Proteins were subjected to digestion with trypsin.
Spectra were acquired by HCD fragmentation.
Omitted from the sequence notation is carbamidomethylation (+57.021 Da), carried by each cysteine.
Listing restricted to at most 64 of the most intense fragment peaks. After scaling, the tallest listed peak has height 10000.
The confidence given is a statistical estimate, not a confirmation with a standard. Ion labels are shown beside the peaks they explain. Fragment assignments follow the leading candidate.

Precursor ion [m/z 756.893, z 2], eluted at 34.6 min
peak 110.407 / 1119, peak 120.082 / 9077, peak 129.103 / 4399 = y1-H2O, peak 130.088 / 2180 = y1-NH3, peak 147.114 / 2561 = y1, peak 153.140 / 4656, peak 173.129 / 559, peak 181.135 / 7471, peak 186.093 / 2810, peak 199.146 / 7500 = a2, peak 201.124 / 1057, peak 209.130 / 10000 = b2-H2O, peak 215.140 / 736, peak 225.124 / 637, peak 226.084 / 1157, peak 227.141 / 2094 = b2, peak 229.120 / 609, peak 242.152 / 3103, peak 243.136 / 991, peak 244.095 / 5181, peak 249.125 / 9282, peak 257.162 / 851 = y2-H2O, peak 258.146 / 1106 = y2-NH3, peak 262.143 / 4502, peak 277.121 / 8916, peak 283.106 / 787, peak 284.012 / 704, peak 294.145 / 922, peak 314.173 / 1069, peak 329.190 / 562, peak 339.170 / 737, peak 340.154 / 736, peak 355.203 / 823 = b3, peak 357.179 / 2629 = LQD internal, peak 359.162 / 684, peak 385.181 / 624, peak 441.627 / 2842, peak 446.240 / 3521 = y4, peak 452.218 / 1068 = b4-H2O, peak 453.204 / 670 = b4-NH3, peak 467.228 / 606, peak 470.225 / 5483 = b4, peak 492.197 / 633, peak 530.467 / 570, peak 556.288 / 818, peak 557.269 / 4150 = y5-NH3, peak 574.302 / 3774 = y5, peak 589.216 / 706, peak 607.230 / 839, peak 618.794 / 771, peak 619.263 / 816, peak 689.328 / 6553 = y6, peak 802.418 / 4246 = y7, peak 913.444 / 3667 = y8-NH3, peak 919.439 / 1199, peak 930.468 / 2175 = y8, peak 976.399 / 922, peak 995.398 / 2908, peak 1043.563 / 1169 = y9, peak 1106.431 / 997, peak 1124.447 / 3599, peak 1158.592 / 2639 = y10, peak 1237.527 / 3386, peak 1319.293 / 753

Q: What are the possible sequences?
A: (+42.01)-ALQDLQLDQGNQK
Conf.: confident, 99%

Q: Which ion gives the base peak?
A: You are looking at b2-H2O at m/z 209.130, which corresponds to the first 2 residues (AL), charge 1+ after loss of water.

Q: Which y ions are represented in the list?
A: y1, y4, y5, y6, y7, y8, y9 and y10.

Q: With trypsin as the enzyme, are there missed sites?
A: No site was missed.